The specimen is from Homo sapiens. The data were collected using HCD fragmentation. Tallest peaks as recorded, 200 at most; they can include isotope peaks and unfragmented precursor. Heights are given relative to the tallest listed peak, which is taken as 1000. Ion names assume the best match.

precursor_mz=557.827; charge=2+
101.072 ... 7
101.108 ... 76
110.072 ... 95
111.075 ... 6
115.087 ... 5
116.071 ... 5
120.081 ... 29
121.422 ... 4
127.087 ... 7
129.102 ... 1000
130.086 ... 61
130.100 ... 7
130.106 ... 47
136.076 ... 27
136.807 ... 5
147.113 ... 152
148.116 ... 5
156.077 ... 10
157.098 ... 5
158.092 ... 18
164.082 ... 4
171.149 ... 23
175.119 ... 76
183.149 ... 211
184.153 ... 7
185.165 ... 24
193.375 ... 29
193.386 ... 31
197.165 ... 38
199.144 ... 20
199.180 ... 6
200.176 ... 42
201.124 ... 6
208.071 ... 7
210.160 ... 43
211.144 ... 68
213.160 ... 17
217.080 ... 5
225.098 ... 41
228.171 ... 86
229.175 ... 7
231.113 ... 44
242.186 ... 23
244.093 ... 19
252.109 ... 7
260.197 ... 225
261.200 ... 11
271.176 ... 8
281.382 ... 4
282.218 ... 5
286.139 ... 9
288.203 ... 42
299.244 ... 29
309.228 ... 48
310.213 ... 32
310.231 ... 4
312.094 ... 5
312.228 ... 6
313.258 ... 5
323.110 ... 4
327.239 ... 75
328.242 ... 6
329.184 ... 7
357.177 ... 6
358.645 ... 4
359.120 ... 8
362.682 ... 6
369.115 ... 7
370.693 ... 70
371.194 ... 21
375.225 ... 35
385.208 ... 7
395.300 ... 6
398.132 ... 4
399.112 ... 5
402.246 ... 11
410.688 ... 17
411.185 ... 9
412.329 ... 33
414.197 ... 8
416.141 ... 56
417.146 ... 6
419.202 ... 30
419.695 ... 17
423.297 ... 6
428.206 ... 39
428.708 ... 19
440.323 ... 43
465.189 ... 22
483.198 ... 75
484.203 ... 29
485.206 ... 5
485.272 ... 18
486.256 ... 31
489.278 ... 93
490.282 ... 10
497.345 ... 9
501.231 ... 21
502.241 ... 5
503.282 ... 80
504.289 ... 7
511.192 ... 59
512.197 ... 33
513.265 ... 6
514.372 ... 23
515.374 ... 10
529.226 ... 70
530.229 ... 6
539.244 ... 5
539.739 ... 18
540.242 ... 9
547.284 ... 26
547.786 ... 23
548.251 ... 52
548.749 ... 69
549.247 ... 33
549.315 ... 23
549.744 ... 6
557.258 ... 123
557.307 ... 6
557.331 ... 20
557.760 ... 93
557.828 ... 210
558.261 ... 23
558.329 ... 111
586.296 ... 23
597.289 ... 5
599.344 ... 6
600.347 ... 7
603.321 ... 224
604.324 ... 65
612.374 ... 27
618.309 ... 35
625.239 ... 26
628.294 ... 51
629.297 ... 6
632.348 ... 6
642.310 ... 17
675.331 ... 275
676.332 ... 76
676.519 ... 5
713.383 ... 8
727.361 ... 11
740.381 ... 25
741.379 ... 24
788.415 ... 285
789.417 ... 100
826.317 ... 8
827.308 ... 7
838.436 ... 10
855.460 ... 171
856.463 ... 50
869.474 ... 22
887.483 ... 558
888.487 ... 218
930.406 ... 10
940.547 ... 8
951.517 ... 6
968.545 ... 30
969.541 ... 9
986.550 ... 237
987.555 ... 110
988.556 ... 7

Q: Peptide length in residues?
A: Number of residues: 10.

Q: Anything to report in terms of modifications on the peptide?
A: None to report.

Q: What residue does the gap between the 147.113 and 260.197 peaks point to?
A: The match is leucine or isoleucine (L/I): gap 113.084, residue mass 113.084.

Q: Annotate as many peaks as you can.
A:
101.072: Imm-Q
101.108: a_1
129.102: y_1-H2O
130.086: y_1-NH3
130.106: y_1-H2O+i
147.113: y_1
148.116: y_1+i
171.149: internal VV-CO
185.165: internal VL-CO
199.144: internal VV
200.176: a_2
210.160: b_2-H2O
211.144: b_2-NH3
213.160: internal VL
228.171: b_2
229.175: b_2+i
242.186: y_2-H2O
244.093: internal DQ
260.197: y_2
261.200: y_2+i
286.139: internal LGD
299.244: a_3
309.228: b_3-H2O
310.213: b_3-NH3
310.231: b_3-H2O+i
312.228: internal VVL
327.239: b_3
328.242: b_3+i
357.177: internal QDL
359.120: internal DQD
375.225: y_3
385.208: internal VLGD
412.329: a_4
414.197: internal LGDQ
416.141: internal GDQD
417.146: internal GDQD+i
423.297: b_4-NH3
440.323: b_4
485.272: y_4-H2O
486.256: y_4-NH3
497.345: b_5
503.282: y_4
504.289: y_4+i
549.315: precursor-NH3(2+)
557.828: precursor(2+)
558.329: precursor(2+)+i
612.374: b_6
618.309: y_5
675.331: y_6
676.332: y_6+i
788.415: y_7
789.417: y_7+i
838.436: b_8-NH3
855.460: b_8
856.463: b_8+i
869.474: y_8-H2O
887.483: y_8
888.487: y_8+i
940.547: a_9
951.517: b_9-NH3
968.545: b_9
969.541: b_9+i
986.550: y_9
987.555: y_9+i
988.556: y_9+2i

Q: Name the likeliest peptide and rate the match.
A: KVVLGDQDLK 99%